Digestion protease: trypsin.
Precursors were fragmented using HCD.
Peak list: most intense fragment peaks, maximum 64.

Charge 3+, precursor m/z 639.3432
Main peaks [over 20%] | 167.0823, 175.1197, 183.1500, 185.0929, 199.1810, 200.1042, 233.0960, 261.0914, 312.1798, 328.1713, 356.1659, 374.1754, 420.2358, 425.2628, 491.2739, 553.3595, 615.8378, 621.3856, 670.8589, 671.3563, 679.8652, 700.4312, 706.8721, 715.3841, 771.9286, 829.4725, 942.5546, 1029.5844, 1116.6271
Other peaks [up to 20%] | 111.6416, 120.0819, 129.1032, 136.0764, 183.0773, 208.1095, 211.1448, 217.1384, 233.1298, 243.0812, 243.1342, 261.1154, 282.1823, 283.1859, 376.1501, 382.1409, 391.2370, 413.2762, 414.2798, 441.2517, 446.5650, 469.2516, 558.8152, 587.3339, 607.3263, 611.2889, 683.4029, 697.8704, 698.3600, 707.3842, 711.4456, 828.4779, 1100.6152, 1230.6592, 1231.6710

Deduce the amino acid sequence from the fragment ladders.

Precursor m/z 639.3432, charge 3+, neutral mass 1915.008 Da.

The y series goes from the C-terminus, and its starting value is water plus a proton (19.018):
y1 175.1197: +156.1019 = R
y2 312.1798: +137.0601 = H
y3 425.2628: +113.0830 = L/I
y4 553.3595: +128.0967 = K
y5 700.4312: +147.0717 = F
y6 829.4725: +129.0413 = E
y7 942.5546: +113.0821 = L/I
y8 1029.5844: +87.0298 = S
y9 1116.6271: +87.0427 = S
y10 1230.6592: +114.0321 = N
Interval from the last y ion to the full peptide (MH+): 685.36 = a stretch of undetermined residues

b series (read from the N-terminus; start 1.007, a proton):
b2 261.0914: +260.0841 = a gap (could be E + M, in either order)
b3 374.1754: +113.0840 = L/I

Joining the ladders at b 374.1754 and y 1230.6592: 312.19 = a mass that would fit R + R

So far the sequence reads [260.0841]L[312.19]NSSLEFKLHR, with masses in place of the unread parts. Each L may be isoleucine.

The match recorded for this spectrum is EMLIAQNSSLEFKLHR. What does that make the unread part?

260.0841: EM, 260.083 by calculation
312.19: IAQ, 312.180 by calculation
Total: 1914.999 Da calculated, 1915.008 Da from the precursor.

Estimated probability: 0.99
Annotation: 715.3841 [y12^2] | 700.4312 [y5] | 261.0914 [b2] | 671.3563 [y11-NH3^2] | 233.0960 [a2] | 175.1197 [y1] | 356.1659 [b3-H2O] | 706.8721 [y12-NH3^2] | 1029.5844 [y8] | 425.2628 [y3] | 829.4725 [y6] | 771.9286 [y13^2] | 553.3595 [y4] | 312.1798 [y2] | 679.8652 [y11^2] | 1116.6271 [y9] | 670.8589 [y11-H2O^2] | 942.5546 [y7] | 200.1042 [internal AQ] | 615.8378 [y10^2] | 374.1754 [b3] | 558.8152 [y9^2] | 1231.6710 [y10 iso1] | 1230.6592 [y10] | 469.2516 [b4-H2O] | 120.0819 [imm(F)] | 243.0812 [b2-H2O] | 607.3263 [y10-NH3^2] | 683.4029 [y5-NH3] | 828.4779 [y14^2] | 243.1342 [internal LE]